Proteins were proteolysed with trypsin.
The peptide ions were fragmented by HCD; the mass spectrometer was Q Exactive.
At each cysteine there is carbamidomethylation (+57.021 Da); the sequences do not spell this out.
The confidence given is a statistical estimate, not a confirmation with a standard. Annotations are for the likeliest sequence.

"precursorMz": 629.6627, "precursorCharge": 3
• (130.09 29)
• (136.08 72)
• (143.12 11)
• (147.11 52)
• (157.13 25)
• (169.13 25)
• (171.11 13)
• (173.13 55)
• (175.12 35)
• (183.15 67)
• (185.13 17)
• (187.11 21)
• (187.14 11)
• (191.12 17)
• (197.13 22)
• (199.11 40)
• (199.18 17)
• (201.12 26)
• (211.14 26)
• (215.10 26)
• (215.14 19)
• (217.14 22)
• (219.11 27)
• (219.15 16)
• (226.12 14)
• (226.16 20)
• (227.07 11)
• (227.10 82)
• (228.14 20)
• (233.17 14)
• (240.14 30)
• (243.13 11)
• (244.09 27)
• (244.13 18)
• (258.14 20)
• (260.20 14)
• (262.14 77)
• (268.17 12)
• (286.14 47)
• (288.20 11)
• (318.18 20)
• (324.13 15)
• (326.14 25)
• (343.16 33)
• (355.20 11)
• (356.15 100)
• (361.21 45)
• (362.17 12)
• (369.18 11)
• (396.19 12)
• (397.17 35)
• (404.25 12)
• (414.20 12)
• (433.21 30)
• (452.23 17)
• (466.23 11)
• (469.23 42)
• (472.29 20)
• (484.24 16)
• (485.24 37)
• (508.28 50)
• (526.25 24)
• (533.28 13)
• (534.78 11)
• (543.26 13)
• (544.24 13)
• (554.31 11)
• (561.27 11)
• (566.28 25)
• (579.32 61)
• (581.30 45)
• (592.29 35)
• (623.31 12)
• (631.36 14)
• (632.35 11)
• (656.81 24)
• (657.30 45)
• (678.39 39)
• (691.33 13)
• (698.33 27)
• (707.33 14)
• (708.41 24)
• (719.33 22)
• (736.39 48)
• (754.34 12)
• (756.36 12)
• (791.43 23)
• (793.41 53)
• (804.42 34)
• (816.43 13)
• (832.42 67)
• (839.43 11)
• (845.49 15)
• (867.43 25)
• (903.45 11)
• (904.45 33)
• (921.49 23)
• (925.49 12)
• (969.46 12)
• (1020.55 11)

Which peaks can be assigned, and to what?
356.15 → int PEE
262.14 → y2
183.15 → a2
579.32 → y5
793.41 → y7
147.11 → y1
508.28 → y4
736.39 → b7
286.14 → int DVA
361.21 → y3
657.30 → int PEELGM
469.23 → int IPEE
678.39 → y6
904.45 → y8-NH3
343.16 → int VQD
433.21 → int DVAF
130.09 → y1-NH3
211.14 → b2
566.28 → b5
867.43 → b8
526.25 → int PEELG
318.18 → int VAF
244.13 → y2-H2O
452.23 → y8-H2O++
362.17 → int FVD
903.45 → y8-H2O
1020.55 → y9
839.43 → a8

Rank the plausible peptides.
#1 PIPEELGMVQDVAFVDK: very strong, 99%

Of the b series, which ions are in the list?
b2, b5, b7 and b8.

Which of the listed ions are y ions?
y1, y2, y3, y4, y5, y6, y7 and y9.

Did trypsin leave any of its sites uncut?
Zero missed sites.

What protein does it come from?
Cochlin (COCH, P84552, Cavia porcellus), residues 304 to 320 (not unique: other genes encoding it, 1).